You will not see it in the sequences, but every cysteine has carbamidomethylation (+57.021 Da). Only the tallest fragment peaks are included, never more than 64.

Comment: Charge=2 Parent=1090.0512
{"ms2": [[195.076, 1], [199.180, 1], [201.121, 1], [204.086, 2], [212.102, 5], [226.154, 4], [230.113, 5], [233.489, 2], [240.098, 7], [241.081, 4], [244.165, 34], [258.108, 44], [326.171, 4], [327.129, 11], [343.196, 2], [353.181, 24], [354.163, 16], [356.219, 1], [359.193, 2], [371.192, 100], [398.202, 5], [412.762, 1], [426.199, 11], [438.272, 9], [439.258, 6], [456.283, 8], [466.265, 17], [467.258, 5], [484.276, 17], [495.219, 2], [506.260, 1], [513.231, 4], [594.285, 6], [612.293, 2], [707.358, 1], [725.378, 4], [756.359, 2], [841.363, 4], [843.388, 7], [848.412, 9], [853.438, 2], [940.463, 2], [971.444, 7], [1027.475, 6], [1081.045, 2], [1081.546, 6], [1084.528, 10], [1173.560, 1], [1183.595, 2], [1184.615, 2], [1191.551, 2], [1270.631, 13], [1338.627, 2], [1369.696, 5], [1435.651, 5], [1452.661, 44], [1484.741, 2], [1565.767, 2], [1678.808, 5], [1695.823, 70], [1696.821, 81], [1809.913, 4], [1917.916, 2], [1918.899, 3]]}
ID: QELIPNDVSVLQSSYFDPK (prob. 0.99)
Mods: none; Molecular formula: C98H151N23O33; Calculated mass: 2178.0845 Da; Precursor mass error: +1.6 ppm; Explained intensity: 82%; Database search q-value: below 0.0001; Organism: Nezara viridula
Fragment matches: 244.17 y(2)+; 359.19 y(3)+; 506.26 y(4)+; 756.36 y(6)+; 843.39 y(7)+; 971.44 y(8)+; 1084.53 y(9)+; 1183.60 y(10)+; 1270.63 y(11)+; 1369.70 y(12)+; 1695.82 y(15)+; 848.41 y(15)++; 258.11 b(2)+; 371.19 b(3)+; 484.28 b(4)+; 226.15 y(2)-H2O+; 1678.81 y(15)-NH3+; 240.10 b(2)-H2O+; 241.08 b(2)-NH3+; 353.18 b(3)-H2O+; 354.16 b(3)-NH3+; 466.27 b(4)-H2O+; 1917.92 b(17)-H2O+; 1918.90 b(17)-NH3+; 230.11 a(2)+; 343.20 a(3)+; 456.28 a(4)+; 1081.05 precursor-H2O++; 212.10 internal PN; 327.13 internal PND; 356.22 internal ELI; 426.20 internal PNDV; 438.27 internal LIPN; 513.23 internal PNDVS; 612.29 internal PNDVSV; 1081.55 precursor-H2O++ M+1; 1696.82 y(15)+ M+1

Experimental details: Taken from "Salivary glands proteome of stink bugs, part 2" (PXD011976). Sample species: Nezara viridula. Salivary gland proteomes of two phytophagous stink bugs, the invasive brown marmorated stink bug and the native southern green stink bug, were characterised by LC-MS/MS to compare salivary protein functions relevant to plant-insect interactions. This part of the dataset holds the southern green stink bug sample. Enzymatic digestion was performed using trypsin. The mass spectrometer used for acquisition was Q Exactive Plus.